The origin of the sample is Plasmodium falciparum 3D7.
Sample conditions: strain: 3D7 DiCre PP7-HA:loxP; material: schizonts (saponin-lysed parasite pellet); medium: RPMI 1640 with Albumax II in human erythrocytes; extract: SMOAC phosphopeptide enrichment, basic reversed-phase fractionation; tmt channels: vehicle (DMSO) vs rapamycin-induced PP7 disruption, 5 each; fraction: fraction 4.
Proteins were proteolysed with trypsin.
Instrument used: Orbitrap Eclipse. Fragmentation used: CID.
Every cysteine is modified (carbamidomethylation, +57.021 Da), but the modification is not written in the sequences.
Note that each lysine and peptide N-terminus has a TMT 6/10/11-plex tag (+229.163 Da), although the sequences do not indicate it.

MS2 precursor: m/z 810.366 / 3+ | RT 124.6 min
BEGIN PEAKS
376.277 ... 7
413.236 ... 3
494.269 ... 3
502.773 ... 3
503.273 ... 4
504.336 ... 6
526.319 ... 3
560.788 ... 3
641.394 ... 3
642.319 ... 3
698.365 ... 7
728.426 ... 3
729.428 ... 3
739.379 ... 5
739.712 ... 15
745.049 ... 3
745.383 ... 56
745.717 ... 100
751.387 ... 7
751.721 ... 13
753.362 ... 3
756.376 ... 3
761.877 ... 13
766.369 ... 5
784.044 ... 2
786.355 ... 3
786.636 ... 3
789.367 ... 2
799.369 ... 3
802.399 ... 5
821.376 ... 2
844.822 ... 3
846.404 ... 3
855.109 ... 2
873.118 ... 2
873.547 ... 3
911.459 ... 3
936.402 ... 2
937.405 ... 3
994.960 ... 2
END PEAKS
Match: NS(ph)LQS(ph)DIYDEFSHQK
How sure: 90%
Formula: C94[13C]8H157N23[15N]2O39P2
Theoretical neutral mass: 2428.0755 Da
Backbone bonds with an ion: 6 of 14
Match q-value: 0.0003
Source protein: NOT family protein, putative (PF3D7_1417200, Q8ILS4)
Species: Plasmodium falciparum
Neutral mass: 2428.076 Da
Fragment annotation: y1 = 376.277 | y2 = 504.336 | y3 = 641.394 | y4 = 728.426 | y6 2+ = 502.773 | y9 2+ = 698.365 | b2-H3PO4 = 413.236 | b3-H3PO4 = 526.319 | b5-H3PO4 = 821.376 | b6-H3PO4 = 936.402 | y6 2+ isotope = 503.273 | b6-H3PO4 isotope = 937.405